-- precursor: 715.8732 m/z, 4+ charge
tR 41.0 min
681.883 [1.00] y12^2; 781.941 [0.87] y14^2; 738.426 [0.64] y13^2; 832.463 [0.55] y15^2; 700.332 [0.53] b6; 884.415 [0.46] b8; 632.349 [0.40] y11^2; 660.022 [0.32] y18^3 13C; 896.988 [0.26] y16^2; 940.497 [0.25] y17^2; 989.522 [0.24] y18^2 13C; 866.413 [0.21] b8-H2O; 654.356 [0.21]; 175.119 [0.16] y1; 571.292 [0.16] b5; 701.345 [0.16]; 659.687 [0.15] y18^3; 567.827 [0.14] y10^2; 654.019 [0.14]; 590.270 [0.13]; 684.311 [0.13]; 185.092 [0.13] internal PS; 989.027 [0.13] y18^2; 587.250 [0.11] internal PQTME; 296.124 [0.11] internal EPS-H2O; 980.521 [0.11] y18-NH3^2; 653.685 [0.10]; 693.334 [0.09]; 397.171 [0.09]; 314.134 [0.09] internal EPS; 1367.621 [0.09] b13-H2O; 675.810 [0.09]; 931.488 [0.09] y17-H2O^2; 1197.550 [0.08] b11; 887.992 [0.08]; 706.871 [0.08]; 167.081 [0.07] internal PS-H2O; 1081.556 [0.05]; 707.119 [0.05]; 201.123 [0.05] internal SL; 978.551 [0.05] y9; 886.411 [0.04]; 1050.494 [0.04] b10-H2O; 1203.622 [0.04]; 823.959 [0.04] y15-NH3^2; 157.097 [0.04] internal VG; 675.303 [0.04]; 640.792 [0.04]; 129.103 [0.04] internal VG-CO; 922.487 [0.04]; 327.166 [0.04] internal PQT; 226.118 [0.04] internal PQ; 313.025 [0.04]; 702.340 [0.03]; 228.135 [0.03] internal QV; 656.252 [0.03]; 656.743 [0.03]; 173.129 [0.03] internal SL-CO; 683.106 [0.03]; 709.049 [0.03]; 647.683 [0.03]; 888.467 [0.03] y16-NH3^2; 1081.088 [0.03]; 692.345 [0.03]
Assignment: LPQTMEPSPSETSLVERPQVGSVVHR 98%
Mods: none
Monoisotopic mass: 2859.4549 Da
Share of listed intensity explained: 80%
Bonds covered: 13 of 25
From protein: Phosphatidylinositol-3,5-bisphosphate 3-phosphatase MTMR3 (MTMR3, Q13615)
Protein's organism: Homo sapiens
Neutral mass: 2859.464 Da
Order taken from the database: L1-M5, P7-S8, P18-H25

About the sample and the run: The sample derives from Homo sapiens. Digestion was done with trypsin. Fragmentation | HCD.